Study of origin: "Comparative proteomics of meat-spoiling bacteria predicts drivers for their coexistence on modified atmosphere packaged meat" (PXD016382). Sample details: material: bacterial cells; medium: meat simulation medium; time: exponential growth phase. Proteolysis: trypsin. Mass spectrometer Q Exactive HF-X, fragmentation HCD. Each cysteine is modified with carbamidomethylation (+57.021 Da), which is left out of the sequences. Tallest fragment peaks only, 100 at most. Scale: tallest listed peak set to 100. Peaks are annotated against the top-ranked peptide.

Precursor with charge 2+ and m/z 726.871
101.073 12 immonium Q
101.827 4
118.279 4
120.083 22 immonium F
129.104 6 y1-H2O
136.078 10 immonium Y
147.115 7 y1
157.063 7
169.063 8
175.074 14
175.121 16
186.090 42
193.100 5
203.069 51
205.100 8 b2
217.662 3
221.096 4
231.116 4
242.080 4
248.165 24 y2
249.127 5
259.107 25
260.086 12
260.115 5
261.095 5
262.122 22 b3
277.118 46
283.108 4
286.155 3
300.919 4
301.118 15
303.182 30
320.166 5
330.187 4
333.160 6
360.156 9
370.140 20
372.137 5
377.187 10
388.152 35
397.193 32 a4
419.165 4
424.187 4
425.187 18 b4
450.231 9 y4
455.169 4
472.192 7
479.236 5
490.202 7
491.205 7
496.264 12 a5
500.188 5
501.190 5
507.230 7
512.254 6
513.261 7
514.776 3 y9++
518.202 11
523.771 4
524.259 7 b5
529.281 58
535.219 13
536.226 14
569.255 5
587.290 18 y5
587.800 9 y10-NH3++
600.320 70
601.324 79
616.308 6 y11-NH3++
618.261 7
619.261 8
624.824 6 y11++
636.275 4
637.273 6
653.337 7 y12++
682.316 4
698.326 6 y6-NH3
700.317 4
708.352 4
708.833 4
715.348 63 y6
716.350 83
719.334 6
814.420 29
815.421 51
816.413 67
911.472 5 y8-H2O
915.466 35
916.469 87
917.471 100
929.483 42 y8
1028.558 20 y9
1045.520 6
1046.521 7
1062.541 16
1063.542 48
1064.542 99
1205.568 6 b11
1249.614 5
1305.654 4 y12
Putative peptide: FGGYVLTQHSDTK
Posterior probability: 0.99
Modified residues: none
Protein match: Phosphoglucosamine mutase (glmM, A0A1D2JTH2)
Protein positions: 29-41
Order not fixed by the main ion series: L6-T7, S10-D11
Likely also present: SDGQFTVDAPEQR (2+, m/z 725.35): 175.121 = y1 | 203.069 = b2 | 303.182 = y2 | 388.152 = b4 | 529.281 = y4 | 535.219 = b5 | 600.320 = y5 | 636.275 = b6 | 814.420 = y7 | 915.466 = y8 | 1062.541 = y9